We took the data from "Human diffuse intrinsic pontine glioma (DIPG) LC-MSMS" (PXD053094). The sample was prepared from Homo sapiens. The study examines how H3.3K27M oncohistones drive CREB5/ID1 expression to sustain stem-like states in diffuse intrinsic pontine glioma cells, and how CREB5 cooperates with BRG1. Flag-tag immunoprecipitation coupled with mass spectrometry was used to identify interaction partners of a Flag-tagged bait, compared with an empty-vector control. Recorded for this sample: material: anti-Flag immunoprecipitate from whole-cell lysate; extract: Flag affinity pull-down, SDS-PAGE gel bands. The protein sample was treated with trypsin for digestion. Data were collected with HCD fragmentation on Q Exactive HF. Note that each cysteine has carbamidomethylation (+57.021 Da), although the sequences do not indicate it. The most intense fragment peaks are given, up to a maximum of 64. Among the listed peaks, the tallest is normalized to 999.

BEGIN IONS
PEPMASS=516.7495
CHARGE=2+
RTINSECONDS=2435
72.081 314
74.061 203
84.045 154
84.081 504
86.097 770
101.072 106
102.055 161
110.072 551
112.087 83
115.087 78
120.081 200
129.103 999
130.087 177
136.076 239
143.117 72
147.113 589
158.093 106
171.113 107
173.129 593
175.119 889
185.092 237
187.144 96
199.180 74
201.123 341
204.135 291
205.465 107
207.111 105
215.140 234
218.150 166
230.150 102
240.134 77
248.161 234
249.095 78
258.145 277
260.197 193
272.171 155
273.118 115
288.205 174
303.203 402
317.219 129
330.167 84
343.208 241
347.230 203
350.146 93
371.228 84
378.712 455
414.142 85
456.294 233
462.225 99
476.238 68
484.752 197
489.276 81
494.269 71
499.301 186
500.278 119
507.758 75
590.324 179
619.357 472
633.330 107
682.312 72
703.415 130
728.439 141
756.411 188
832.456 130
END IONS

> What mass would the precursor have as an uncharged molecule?
1031.484 Da [(m/z − 1.00728) × 2].

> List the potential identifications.
M[+15.9949]EHYLPAR
Estimated confidence: 0.99
Could also be: none found

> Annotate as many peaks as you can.
- 84.045: imm. E-18
- 86.097: imm. L/I
- 102.055: imm. E
- 110.072: imm. H
- 112.087: imm. R-17
- 136.076: imm. Y
- 158.093: y1-17
- 175.119: y1
- 343.208: y3
- 350.146: b3-64
- 378.712: y6(2+)
- 414.142: b3
- 456.294: y4
- 484.752: parent-64(2+)
- 619.357: y5
- 756.411: y6

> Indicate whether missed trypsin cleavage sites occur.
No site was missed.